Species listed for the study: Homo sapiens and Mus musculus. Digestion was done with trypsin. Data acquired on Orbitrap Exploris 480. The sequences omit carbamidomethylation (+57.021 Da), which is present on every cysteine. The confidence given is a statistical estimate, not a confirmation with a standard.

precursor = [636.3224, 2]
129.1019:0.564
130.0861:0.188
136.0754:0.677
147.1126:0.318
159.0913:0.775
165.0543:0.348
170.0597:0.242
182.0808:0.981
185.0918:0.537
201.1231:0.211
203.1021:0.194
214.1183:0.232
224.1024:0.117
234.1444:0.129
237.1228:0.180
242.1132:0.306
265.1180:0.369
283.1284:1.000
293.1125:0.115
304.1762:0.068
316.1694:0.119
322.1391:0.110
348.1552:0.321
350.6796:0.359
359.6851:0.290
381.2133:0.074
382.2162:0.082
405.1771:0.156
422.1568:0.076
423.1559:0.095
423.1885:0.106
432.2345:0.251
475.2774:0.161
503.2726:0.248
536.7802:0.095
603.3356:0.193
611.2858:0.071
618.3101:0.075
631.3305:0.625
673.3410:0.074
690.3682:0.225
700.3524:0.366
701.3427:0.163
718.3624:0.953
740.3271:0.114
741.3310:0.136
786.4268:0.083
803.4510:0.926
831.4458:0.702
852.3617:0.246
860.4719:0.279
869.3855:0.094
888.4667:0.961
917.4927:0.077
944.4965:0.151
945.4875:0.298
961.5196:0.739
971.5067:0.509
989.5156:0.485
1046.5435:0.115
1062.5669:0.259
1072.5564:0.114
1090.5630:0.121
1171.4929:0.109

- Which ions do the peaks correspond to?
  182.0808: y1 +Y
283.1284: y2 +T
304.1762: b2 +RF
432.2345: b3 +Q
503.2726: b4 +A
631.3305: b5 +Q
316.1694: b5(2+)
718.3624: b6 +S
359.6851: b6(2+)
831.4458: b7 +L
888.4667: b8 +G
989.5156: b9 +T
1090.5630: b10 +T
265.1180: y2-H2O
423.1885: y4-H2O
700.3524: b6-H2O
701.3427: b6-NH3
350.6796: b6-H2O(2+)
971.5067: b9-H2O
1072.5564: b10-H2O
536.7802: b10-H2O(2+)
475.2774: a4
603.3356: a5
690.3682: a6
803.4510: a7
860.4719: a8
961.5196: a9
1062.5669: a10
185.0918: internal-TT-H2O
201.1231: internal-SL
203.1021: internal-TT
136.0754: imm(Y)

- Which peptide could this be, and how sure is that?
    RFQAQSLGTTY | 99%

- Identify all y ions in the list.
  y1 and y2.

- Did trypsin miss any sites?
  1, namely after R1.

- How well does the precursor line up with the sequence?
  The error is -0.3 ppm, given a calculated m/z of 636.3226.

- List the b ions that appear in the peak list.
  b2, b3, b4, b5, b6, b7, b8, b9 and b10.